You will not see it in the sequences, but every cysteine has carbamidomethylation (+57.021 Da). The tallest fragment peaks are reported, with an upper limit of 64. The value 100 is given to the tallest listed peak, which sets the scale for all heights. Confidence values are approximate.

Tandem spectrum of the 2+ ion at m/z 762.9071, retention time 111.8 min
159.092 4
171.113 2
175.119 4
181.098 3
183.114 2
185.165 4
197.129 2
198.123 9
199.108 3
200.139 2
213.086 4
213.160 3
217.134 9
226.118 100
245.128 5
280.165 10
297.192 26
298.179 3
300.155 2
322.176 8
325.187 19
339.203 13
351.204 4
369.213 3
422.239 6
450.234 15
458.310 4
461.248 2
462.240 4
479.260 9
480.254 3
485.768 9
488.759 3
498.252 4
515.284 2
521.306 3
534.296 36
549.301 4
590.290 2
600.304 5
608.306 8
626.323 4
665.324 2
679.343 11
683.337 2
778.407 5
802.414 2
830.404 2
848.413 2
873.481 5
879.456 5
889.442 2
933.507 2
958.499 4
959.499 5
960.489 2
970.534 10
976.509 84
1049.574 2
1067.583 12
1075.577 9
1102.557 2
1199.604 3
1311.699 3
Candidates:
1. [Gln->pyro-Glu]-QLPQVPTVAEQGFK	very high, 99%
Chemical formula: C70H109N17O21; Monoisotopic mass: 1523.7984 Da; Precursor mass error: +0.8 ppm; Backbone bonds with an ion: 9 of 13; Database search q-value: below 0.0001; Taxon: Cupriavidus metallidurans; Precursor neutral mass: 1523.800 Da
Labelled peaks: 976.509 -> y9 | 325.187 -> internal PQV | 450.234 -> b4 | 339.203 -> internal LPQ | 679.343 -> y6 | 479.260 -> y4 | 1075.577 -> y10 | 322.176 -> b3 | 608.306 -> y5 | 422.239 -> a4 | 778.407 -> y7 | 879.456 -> y8 | 462.240 -> y4-17 | 958.499 -> y9-18 | 351.204 -> y3 | 498.252 -> internal PTVAE | 549.301 -> b5 | 369.213 -> internal PTVA | 521.306 -> a5 | 488.759 -> y9^2 | 461.248 -> y4-18 | 590.290 -> y5-18 | 197.129 -> a2 | 300.155 -> internal VAE

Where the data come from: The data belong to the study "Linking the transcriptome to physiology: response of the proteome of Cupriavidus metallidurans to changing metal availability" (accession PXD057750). Sample from Cupriavidus metallidurans CH34. Cleaved with trypsin. Peptides were fragmented with HCD and the spectra were recorded on Orbitrap Exploris 480.